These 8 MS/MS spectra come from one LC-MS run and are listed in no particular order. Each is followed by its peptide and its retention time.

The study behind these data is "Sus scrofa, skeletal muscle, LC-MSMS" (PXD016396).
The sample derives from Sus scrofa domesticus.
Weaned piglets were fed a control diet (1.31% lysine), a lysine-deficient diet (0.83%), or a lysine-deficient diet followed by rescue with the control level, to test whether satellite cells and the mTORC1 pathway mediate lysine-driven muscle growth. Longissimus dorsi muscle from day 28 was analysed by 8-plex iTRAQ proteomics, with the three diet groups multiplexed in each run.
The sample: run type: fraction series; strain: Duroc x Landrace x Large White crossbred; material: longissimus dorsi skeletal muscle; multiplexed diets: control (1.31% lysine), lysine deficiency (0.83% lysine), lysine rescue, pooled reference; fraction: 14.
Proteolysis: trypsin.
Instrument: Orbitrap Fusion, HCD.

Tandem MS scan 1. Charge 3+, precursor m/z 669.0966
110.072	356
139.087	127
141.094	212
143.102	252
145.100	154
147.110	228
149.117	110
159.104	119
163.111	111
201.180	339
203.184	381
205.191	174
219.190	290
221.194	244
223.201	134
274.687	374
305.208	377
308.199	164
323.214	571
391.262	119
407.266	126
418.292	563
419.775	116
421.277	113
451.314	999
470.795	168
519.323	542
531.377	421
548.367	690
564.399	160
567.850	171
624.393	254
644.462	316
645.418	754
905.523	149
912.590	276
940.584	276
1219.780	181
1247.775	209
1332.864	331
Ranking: {"(itraq8)-PSRPVVPPLIPPK(itraq8)": "99%"}
Annotation: y1 at 451.31 | y3 at 645.42 | y2 at 548.37 | y3^2 at 323.21 | b7^2 at 519.32 | y2^2 at 274.69 | a6 at 912.59 | b6 at 940.58 | b9^2 at 624.39 | b9 at 1247.78 | a9 at 1219.78 | b8^2 at 567.85 | b6^2 at 470.80 | VPPL internal at 407.27 | PPLI internal at 421.28
Elution time: 43.6 minutes

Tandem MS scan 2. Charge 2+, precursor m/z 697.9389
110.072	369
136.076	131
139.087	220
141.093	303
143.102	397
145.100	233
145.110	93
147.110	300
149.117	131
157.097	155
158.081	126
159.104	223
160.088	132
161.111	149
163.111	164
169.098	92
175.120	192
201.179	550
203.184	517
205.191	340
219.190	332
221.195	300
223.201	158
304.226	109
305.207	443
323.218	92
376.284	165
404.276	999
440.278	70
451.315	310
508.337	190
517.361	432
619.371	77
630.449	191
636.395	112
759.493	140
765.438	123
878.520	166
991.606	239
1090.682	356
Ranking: {"(itraq8)-VLLEQGK(itraq8)": "99%"}
Annotation: b1 at 404.28 | b2 at 517.36 | y1 at 451.32 | y6 at 991.61 | b3 at 630.45 | y2 at 508.34 | y5 at 878.52 | a1 at 376.28 | b4 at 759.49 | y4 at 765.44 | y3 at 636.40 | y3-17 at 619.37
Elution time: 39.2 minutes

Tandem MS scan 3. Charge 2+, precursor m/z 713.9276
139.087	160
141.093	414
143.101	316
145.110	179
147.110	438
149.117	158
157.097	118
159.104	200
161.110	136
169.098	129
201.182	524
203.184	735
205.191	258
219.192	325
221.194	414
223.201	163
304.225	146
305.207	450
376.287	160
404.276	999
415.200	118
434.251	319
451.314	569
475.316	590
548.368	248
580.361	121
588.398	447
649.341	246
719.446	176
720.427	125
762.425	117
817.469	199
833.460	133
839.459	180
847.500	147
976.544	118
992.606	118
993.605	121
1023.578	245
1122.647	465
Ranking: {"(itraq8)-VALMQEK(itraq8)": "99%"}
Annotation: b1 at 404.28 | b2 at 475.32 | y1 at 451.31 | b3 at 588.40 | y6 at 1023.58 | y4 at 839.46 | b4 at 719.45 | a1 at 376.29 | b5 at 847.50 | y2 at 580.36 | b6 at 976.54
Elution time: 41.5 minutes

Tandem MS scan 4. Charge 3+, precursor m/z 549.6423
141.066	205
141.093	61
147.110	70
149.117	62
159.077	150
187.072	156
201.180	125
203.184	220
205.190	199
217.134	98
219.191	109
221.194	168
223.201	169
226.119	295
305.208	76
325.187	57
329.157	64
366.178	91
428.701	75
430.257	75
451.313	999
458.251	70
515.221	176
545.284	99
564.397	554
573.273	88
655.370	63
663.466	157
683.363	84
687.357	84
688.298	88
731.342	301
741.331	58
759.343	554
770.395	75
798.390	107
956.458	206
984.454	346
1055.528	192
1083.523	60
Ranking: {"ADDGRPFPQVIK(itraq8)": "99%"}
Annotation: y2 at 564.40 | b7 at 759.34 | b9 at 984.45 | a7 at 731.34 | PQ internal at 226.12 | a9 at 956.46 | a10 at 1055.53 | b5 at 515.22 | y3 at 663.47 | b2 at 187.07 | a2 at 159.08 | b8^2 at 428.70 | GRPF internal at 458.25 | DGR internal at 329.16 | b10 at 1083.52 | b7-18 at 741.33 | PQV internal at 325.19
Elution time: 39.2 minutes

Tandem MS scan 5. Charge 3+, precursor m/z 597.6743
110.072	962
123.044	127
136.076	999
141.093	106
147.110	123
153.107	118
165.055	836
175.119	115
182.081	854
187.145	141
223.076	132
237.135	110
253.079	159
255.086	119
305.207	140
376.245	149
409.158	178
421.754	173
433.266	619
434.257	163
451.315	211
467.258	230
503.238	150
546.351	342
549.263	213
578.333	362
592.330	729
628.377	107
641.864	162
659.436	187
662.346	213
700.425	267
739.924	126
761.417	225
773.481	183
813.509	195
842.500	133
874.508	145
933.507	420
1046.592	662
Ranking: {"(itraq8)-QLLNC(cam)LHVITLY": "99%"}
Annotation: imm Y at 136.08 | imm H at 110.07 | y1 at 182.08 | b7^2 at 592.33 | b6 at 1046.59 | b1 at 433.27 | b5 at 933.51 | b2 at 546.35 | b3 at 659.44 | b4 at 773.48 | b8^2 at 641.86 | b10-18^2 at 739.92 | HV internal at 237.14
Elution time: 66.6 minutes

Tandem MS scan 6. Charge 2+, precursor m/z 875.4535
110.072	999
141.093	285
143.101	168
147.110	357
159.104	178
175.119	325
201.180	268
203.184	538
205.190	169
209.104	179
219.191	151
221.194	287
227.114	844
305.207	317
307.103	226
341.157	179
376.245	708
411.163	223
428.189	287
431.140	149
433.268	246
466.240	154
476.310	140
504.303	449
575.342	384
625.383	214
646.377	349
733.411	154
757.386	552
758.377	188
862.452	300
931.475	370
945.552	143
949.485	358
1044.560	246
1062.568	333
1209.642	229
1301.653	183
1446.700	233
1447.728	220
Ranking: {"(itraq8)-AGAAASESLFISNHA": "99%"}
Annotation: imm H at 110.07 | y2 at 227.11 | b1 at 376.25 | b3 at 504.30 | b4 at 575.34 | b8-18 at 931.48 | b8 at 949.49 | b5 at 646.38 | b9 at 1062.57 | b7 at 862.45 | y4 at 428.19 | b2 at 433.27 | b9-18 at 1044.56 | b10 at 1209.64 | y4-17 at 411.16 | y3 at 341.16 | y2-18 at 209.10 | b6 at 733.41 | a3 at 476.31
Elution time: 51.0 minutes

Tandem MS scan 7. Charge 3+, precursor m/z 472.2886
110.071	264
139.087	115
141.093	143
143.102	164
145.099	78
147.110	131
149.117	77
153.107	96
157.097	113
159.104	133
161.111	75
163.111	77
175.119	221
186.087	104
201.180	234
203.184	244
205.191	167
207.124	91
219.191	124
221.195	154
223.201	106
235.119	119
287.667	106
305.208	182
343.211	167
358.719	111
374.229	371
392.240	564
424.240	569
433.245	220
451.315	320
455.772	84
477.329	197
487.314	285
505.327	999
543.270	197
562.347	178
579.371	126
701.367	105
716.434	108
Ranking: {"(itraq8)-SLPPHQK(itraq8)": "98%"}
Annotation: b2 at 505.33 | b1 at 392.24 | y1 at 451.32 | b2-18 at 487.31 | imm H at 110.07 | a2 at 477.33 | tag ion at 305.21 | y2-17 at 562.35 | y2 at 579.37 | PH internal at 235.12 | y3^2 at 358.72 | y3 at 716.43 | PH-28 internal at 207.12 | y5^2 at 455.77
Elution time: 18.3 minutes

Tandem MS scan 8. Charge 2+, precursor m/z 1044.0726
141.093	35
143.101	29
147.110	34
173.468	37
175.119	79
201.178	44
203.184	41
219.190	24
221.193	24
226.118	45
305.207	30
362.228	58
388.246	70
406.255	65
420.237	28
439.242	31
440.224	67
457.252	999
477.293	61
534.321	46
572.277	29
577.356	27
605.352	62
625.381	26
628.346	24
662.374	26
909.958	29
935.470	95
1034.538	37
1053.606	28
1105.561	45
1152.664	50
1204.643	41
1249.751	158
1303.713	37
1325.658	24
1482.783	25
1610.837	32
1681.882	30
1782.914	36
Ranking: {"(itraq8)-TAGAGTGDVAVVIVDPQGR": "99%"}
Annotation: y4 at 457.25 | b8 at 935.47 | y1 at 175.12 | y4-17 at 440.22 | b1 at 406.26 | b4 at 605.35 | b2 at 477.29 | y11 at 1152.66 | b3 at 534.32 | b10 at 1105.56 | PQ internal at 226.12 | b11 at 1204.64 | b9 at 1034.54 | b12 at 1303.71 | y17 at 1610.84 | y4-18 at 439.24 | y18 at 1681.88 | y5 at 572.28 | y10 at 1053.61 | a4 at 577.36 | b5 at 662.37 | y15 at 1482.78
Elution time: 50.7 minutes